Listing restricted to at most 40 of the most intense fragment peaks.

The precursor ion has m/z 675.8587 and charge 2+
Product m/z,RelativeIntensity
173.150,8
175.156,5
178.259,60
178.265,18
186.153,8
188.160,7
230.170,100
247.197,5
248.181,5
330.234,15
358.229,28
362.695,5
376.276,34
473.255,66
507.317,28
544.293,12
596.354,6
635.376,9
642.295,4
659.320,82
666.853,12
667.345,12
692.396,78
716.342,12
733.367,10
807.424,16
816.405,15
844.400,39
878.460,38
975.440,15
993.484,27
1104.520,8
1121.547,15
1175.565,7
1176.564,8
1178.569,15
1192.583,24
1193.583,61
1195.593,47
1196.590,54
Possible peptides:
1) [TMT6plex]-QDADGQMK[TMT6plex] [99%]
Calculated monoisotopic mass: 1349.7015 Da; Matched intensity: 63%; Cleavages seen: 7 of 7; Residues the ladder does not order: none
Peak annotations: 230.170 is whole tag | 330.234 is a1 | 358.229 is b1 | 376.276 is y1 | 473.255 is b2 | 507.317 is y2 | 544.293 is b3 | 635.376 is y3 | 642.295 is b4-17 | 659.320 is b4 | 666.853 is prec-18^2 | 667.345 is prec-17^2 | 692.396 is y4 | 716.342 is b5 | 807.424 is y5 | 816.405 is a6 | 844.400 is b6 | 878.460 is y6 | 975.440 is b7 | 993.484 is y7

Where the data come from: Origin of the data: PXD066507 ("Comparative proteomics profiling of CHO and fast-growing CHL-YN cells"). Species sampled: Cricetulus griseus. The sample: tmt channels: CHO-K1-IgG cells, CHL-YN-IgG cells, lung tissue (triplicates); fraction: 23. The sample was digested using trypsin. Instrument and fragmentation method: Orbitrap Fusion Lumos, HCD.